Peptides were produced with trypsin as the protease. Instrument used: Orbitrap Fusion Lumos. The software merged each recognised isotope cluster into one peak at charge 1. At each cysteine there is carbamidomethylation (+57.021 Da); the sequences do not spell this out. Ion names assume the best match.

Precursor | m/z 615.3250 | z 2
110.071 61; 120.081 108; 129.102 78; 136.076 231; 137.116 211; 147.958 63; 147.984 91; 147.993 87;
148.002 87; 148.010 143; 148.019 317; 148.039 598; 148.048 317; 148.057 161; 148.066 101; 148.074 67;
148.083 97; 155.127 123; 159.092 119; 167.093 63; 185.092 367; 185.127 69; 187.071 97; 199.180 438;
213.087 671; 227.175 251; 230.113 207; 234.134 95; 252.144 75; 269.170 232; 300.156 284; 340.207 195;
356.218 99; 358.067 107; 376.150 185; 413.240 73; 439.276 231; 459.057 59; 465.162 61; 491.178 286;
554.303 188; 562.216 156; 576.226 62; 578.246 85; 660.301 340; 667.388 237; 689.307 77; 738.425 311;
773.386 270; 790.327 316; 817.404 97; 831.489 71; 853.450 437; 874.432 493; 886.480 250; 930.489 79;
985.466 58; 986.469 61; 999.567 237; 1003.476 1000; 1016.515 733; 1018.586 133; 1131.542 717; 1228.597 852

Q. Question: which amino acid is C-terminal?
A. R, arginine.

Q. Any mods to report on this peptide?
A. Yes, the peptide has a heavy SILAC label on R10.

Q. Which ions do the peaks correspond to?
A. 185.127 y1 | 199.180 a2 | 227.175 b2 | 356.218 b3 | 660.301 y5 | 773.386 y6 | 874.432 y7 | 985.466 y8-18 | 986.469 y8-18+i | 1003.476 y8

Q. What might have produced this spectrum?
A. LLETLSQMER[+10.0083]
P(correct): 0.99